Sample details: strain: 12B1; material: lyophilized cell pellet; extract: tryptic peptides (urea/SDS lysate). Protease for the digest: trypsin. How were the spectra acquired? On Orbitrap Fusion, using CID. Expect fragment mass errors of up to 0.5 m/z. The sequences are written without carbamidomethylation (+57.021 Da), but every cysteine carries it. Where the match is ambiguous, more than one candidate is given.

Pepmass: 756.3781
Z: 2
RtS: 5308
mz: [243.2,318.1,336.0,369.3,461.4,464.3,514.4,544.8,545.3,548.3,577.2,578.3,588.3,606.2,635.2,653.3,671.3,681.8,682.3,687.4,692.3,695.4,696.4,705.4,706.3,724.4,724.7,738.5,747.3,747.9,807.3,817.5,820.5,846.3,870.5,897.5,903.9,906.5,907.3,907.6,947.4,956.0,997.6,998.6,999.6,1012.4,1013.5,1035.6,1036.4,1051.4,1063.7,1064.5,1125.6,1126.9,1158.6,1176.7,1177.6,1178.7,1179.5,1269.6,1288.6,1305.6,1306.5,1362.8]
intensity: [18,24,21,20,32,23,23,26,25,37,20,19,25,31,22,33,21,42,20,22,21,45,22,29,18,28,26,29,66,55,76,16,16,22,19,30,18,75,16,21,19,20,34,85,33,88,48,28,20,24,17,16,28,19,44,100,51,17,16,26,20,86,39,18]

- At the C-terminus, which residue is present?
  K, lysine.

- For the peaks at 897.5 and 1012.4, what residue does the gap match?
  The gap equals 114.9 and corresponds to aspartate (D), which has a residue mass of 115.0.

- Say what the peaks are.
  1012.4 → y9
747.3 → prec-H2O++
1013.5 → y9 isotope
695.4 → y6
548.3 → y5
461.4 → y4
897.5 → y8
1125.6 → y10
1051.4 → b10
696.4 → y6 isotope
671.3 → y12++
369.3 → b4-H2O
243.2 → y2-H2O
817.5 → b8

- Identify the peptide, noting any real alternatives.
  GLSEIDTTFSSLNK 0.99

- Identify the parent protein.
  IPT/TIG domain-containing protein (AB1Y20_017818, A0AB34JN64), residues 945 to 958.

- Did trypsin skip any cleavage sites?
  Count: 0.